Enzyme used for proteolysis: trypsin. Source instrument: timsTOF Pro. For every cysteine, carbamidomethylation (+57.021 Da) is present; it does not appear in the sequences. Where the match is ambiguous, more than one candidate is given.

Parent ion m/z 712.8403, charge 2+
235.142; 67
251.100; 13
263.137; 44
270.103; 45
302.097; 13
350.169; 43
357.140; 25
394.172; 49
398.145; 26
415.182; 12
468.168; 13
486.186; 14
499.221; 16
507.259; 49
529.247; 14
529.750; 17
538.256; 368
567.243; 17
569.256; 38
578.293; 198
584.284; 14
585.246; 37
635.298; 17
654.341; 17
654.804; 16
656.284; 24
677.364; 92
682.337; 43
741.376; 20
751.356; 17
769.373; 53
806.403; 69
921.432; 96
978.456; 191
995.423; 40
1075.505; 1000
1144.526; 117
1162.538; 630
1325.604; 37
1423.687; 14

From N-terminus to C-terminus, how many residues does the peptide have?
Peptide length = 13 residues.

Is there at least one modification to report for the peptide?
No, there is none to report.

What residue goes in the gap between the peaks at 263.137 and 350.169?
Spacing 87.032 -> serine (S), residue mass 87.032.

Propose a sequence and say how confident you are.
VYSPGDEVALSCK
Certainty: 99%

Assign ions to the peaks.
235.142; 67 a(2)
251.100; 13 internal-YS
263.137; 44 b(2)
270.103; 45 ?
302.097; 13 internal-GDE
350.169; 43 b(3)
357.140; 25 internal-SPGD
394.172; 49 y(3)
398.145; 26 ?
415.182; 12 internal-DEVA
468.168; 13 ?
486.186; 14 ?
499.221; 16 ?
507.259; 49 y(4)
529.247; 14 y(10)-18(2+)
529.750; 17 y(10)-17(2+)
538.256; 368 y(10)(2+)
567.243; 17 ?
569.256; 38 internal-PGDEVA
578.293; 198 y(5)
584.284; 14 ?
585.246; 37 ?
635.298; 17 ?
654.341; 17 ?
654.804; 16 ?
656.284; 24 ?
677.364; 92 y(6)
682.337; 43 ?
741.376; 20 ?
751.356; 17 ?
769.373; 53 ?
806.403; 69 y(7)
921.432; 96 y(8)
978.456; 191 y(9)
995.423; 40 ?
1075.505; 1000 y(10)
1144.526; 117 y(11)-18
1162.538; 630 y(11)
1325.604; 37 y(12)
1423.687; 14 ?

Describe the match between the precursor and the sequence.
Calculated m/z: 712.8399; error: +0.5 ppm.

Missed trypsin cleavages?
None.

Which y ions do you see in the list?
y3, y4, y5, y6, y7, y8, y9, y10, y11 and y12.